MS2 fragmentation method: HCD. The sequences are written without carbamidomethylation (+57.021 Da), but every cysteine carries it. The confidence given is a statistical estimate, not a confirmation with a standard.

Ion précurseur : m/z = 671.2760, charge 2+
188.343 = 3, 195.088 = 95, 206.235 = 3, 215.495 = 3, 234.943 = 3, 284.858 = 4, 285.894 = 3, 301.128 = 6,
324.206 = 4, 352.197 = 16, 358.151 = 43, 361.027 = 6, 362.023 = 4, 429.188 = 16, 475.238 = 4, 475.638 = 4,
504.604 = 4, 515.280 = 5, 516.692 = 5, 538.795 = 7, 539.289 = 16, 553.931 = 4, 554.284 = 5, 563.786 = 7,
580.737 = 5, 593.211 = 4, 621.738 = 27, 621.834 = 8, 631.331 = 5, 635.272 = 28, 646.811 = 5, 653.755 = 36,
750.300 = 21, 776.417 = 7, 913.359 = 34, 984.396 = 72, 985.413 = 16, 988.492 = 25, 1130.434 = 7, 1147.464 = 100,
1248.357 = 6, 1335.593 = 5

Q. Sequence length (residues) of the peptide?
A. The peptide has 10 residues.

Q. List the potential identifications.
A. GHYAYDCHRY
Confidence: 99%

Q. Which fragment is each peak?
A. 1147.464 [y8], 195.088 [b2], 984.396 [y7], 358.151 [b3], 913.359 [y6], 635.272 [y4], 750.300 [y5], 429.188 [b4], 1130.434 [y8-NH3], 301.128 [int(HY)], 580.737 [b9²⁺], 475.238 [y3]

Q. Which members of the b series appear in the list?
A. b2, b3, b4 and b9.

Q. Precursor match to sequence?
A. Calculated m/z: 671.2751; error: +1.3 ppm.

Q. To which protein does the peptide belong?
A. Serine/arginine-rich splicing factor 7 (SRSF7, Q16629), residues 113 to 122.